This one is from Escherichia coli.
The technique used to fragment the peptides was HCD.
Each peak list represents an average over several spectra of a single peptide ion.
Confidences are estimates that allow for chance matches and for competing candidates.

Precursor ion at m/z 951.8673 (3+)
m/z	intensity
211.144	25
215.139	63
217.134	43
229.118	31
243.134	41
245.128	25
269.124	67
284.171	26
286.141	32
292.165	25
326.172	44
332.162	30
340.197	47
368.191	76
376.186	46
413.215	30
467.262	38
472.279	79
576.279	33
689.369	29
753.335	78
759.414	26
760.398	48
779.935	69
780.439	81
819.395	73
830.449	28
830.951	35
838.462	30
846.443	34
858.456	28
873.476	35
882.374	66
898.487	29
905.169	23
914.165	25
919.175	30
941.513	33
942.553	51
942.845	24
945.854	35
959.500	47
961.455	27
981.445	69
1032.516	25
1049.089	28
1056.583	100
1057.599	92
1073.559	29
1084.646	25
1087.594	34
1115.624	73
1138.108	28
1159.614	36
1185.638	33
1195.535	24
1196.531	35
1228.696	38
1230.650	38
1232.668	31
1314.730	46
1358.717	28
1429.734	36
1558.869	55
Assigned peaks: 284.171: y2; 413.215: y3; 576.279: y4; 689.369: y5; 760.398: y6; 779.935: y14^2; 780.439: y14^2 isotope; 873.476: y7; 945.854: p-18^3; 1049.089: y18-18^2; 1057.599: y9; 1314.730: y12; 1558.869: y14
Best match: PTNSILLREIT[Carbamidomethyl]PFSLGALIALYEHK - very likely
Mods: carbamidomethylation on T11
Molecular formula: C132H213N33O37
Taxon: Escherichia coli
Order not fixed by the main ion series: P1-T11, P12-F13, S14-G16, A17-L18, H24-K25